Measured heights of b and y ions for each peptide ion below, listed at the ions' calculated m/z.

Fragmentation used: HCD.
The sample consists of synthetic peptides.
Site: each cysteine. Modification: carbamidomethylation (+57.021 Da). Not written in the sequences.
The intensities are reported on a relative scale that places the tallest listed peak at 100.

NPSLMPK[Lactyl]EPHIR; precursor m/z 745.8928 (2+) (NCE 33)
175.119 8 y1
212.103 14 b2
288.203 2 y2
299.135 6 b3
412.219 6 b4
425.262 1 y3
474.767 16 y7++
522.315 20 y4
540.287 3 y8++
543.260 3 b5
651.357 3 y5
688.871 2 y11++
851.473 5 y6
948.526 100 y7
969.471 1 b8
1079.567 38 y8
1192.651 16 y9
1203.583 1 b10
1279.683 9 y10

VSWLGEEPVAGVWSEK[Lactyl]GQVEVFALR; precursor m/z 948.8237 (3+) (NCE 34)
175.119 32 y1
288.203 11 y2
359.240 17 y3
373.187 8 b3
486.271 10 b4
506.309 19 y4
605.377 18 y5
672.335 4 b6
734.420 37 y6
801.378 9 b7
833.488 30 y7
961.547 13 y8
997.499 4 b9
1018.568 100 y9
1125.557 7 b11
1218.684 26 y10
1224.626 4 b12
1347.727 15 y11
1434.759 30 y12
1620.838 12 y13
1776.928 4 y15

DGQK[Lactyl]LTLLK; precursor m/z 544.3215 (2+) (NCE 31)
147.113 100 y1
173.056 43 b2
260.197 54 y2
301.114 30 b3
373.281 15 y3
394.268 3 y6++
458.297 20 y7++
471.269 8 b8++
474.329 59 y4
486.808 3 y8++
501.230 18 b4
587.413 60 y5
614.314 6 b5
715.362 6 b6
787.529 48 y6
828.446 3 b7
915.587 1 y7
972.609 1 y8

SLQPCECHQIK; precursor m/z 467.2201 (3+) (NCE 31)
147.113 36 y1
201.123 44 b2
260.197 7 y2
343.176 3 y5++
388.255 8 y3
407.697 7 y6++
487.713 9 y7++
525.314 3 y4
536.239 100 y8++
600.268 3 y9++
685.345 19 y5
814.388 16 y6
974.418 12 y7
1071.471 4 y8

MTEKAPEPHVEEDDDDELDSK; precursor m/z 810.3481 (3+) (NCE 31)
147.113 41 y1
233.095 3 b2
234.145 50 y2
349.172 20 y3
462.256 27 y4
511.242 4 b9++
591.298 8 y5
706.325 19 y6
747.332 22 b13++
773.313 4 y13++
821.839 100 y14++
934.887 70 y16++
936.379 2 y8
970.406 46 y17++
984.394 13 b17++
1021.477 9 b9
1051.406 9 y9
1180.449 5 y10
1309.491 23 y11
1408.560 16 y12
1545.619 14 y13

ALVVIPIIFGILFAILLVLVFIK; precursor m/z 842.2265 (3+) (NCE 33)
147.113 46 y1
185.128 11 b2
260.197 73 y2
284.197 100 b3
383.265 86 b4
496.349 50 b5

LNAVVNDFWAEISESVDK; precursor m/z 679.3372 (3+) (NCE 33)
147.113 25 y1
228.134 41 b2
262.140 40 y2
299.171 56 b3
361.208 15 y3
398.240 29 b4
448.240 49 y4
497.308 13 b5
577.283 23 y5
582.283 4 y10++
664.315 100 y6
726.378 17 b7
777.399 53 y7
873.446 13 b8
906.441 50 y8
977.479 73 y9
1130.563 6 b10
1163.558 20 y10

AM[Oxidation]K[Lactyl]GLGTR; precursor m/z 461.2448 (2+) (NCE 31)
175.119 37 y1
219.080 24 b2
238.612 1 b4++
276.167 9 y2
323.665 1 b6++
333.188 33 y3
352.208 11 y6++
419.196 9 b3
425.726 27 y7++
446.272 15 y4
476.217 5 b4
503.294 95 y5
589.301 2 b5
703.410 100 y6
747.371 3 b7
850.445 2 y7